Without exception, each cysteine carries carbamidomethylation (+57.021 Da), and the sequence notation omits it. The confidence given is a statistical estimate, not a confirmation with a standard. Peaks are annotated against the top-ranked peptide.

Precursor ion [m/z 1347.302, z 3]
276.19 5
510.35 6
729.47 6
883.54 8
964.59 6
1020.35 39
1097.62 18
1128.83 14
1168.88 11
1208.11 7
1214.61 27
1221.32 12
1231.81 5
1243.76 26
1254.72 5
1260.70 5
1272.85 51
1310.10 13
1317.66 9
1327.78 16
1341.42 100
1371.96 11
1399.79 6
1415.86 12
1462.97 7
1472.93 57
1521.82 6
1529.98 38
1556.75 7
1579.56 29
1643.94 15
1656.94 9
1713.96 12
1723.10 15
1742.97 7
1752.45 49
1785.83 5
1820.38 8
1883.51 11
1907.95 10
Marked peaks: 276.19 y(2) +TR; 729.47 y(6); 1243.76 y(10); 1556.75 y(13) +SPE; 1221.32 y(21)^2; 1371.96 y(24)^2 +SLT; 1529.98 y(27)^2 +DNS; 1579.56 y(28)^2 +V; 1723.10 y(30)^2 +CK; 1820.38 y(32)^2 +HG; 1310.10 y(35)^3 +ISS; 883.54 b(8); 1097.62 b(10) +VD; 1656.94 b(16); 1785.83 b(17) +E; 1742.97 y(31)-18^2; 1208.11 y(32)-18^3; 964.59 b(9)-18; 510.35 a(5); 1020.35 y(27)^3 or y(17)^2; 1341.42 p-18^3
Interpretation: IISSHGCKVDNSSLTGESEPQTRSPEFTHENPLETR (probable)
Mods: only the fixed ones; Monoisotopic mass: 4038.8978 Da; Matched intensity: 53%; Bonds covered: 14 of 35; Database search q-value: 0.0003; Neutral mass: 4038.884 Da; Residues whose order the peaks leave open: I2-S4, H5-G6, C7-K8, N11-S12, S13-T15, S18-R23, S24-E26, F27-E30, N31-E34, T35-R36

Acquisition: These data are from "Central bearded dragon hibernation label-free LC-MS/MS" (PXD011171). Origin (species): Pogona vitticeps. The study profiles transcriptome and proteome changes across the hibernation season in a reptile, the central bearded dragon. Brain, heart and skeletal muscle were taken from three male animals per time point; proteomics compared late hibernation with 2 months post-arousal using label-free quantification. Proteolysis: trypsin. Run on Orbitrap Fusion Lumos. MS2 resolution: low (0.5 m/z tolerance).